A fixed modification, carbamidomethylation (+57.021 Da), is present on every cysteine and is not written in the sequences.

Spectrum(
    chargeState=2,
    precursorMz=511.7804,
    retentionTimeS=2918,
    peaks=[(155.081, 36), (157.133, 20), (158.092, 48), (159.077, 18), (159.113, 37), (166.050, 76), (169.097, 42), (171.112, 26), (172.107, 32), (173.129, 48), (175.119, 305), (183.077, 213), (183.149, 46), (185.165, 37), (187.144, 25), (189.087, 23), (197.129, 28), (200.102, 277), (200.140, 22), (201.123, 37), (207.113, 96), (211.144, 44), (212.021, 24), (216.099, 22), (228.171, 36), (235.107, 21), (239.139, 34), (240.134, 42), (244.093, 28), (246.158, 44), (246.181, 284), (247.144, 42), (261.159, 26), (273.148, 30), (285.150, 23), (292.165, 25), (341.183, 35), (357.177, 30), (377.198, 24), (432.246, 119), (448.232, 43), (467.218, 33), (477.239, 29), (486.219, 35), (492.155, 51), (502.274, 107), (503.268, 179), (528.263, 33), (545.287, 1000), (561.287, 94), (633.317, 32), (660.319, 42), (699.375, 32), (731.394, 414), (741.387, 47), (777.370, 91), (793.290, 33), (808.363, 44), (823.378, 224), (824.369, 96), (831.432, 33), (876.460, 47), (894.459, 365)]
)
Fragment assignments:
- 228.171: y2-H2O+
- 246.181: y2+
- 292.165: b2+
- 357.177: internal GLEG
- 432.246: y4+
- 503.268: precursor-NH3++
- 561.287: y5+
- 731.394: y7+
- 777.370: b7+
- 876.460: b8+
- 894.459: y8+
Putative peptide: KYGLEGEVK
Assignment confidence: 99%
Other contenders: none close
Molecular formula: C46H75N11O15
Calculated monoisotopic mass: 1021.5444 Da
Mass error: +1.8 ppm
Intensity explained: 30%
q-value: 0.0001
From protein: Xylose isomerase (xylA, Q5LV46)
Residues: 255-263
Protein's organism: Ruegeria pomeroyi
Likely co-fragmented peptide: AQYDPAMAR, charge 2, m/z 511.74; its peaks: y1+ 175.119, b2+ 200.102, y2+ 246.158, y3+ 377.198, y4+ 448.232, y5+ 545.287, y7+ 823.378

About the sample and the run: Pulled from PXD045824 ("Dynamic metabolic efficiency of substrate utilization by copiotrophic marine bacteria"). Species in the dataset: Alteromonas macleodii and Ruegeria pomeroyi DSS-3. The sample: strain: DSS-3; material: cells; medium: acetate. Protease for the digest: trypsin. MS instrument: Orbitrap Fusion.